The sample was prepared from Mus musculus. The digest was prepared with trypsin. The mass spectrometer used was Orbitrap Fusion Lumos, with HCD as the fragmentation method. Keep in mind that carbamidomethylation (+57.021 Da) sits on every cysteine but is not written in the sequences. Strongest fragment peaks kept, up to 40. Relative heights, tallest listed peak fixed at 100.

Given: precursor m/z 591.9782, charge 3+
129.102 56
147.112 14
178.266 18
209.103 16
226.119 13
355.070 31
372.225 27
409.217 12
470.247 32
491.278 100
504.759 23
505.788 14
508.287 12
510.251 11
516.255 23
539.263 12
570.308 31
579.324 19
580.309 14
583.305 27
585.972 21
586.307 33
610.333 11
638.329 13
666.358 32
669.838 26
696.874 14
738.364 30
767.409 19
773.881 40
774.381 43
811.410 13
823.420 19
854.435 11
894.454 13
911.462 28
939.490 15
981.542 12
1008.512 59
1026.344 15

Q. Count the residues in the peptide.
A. 17 residues in total.

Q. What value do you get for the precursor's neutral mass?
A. From (m/z − 1.00728) × 3 we get 1772.913 Da.

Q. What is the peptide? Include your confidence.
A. KVAHSDKPGSTSAVSFR
Confidence: 0.99
Competing matches: none

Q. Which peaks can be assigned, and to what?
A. 209.103 = AH internal; 409.217 = y3; 504.759 = y10++; 508.287 = y4; 516.255 = y15+++; 579.324 = y5; 585.972 = precursor-H2O+++; 586.307 = precursor-NH3+++; 610.333 = a6; 638.329 = b6; 666.358 = y6; 669.838 = y13++; 738.364 = y14++; 767.409 = y7; 773.881 = y15++; 774.381 = y15++ 13C; 823.420 = y16++; 854.435 = y8; 911.462 = y9; 1008.512 = y10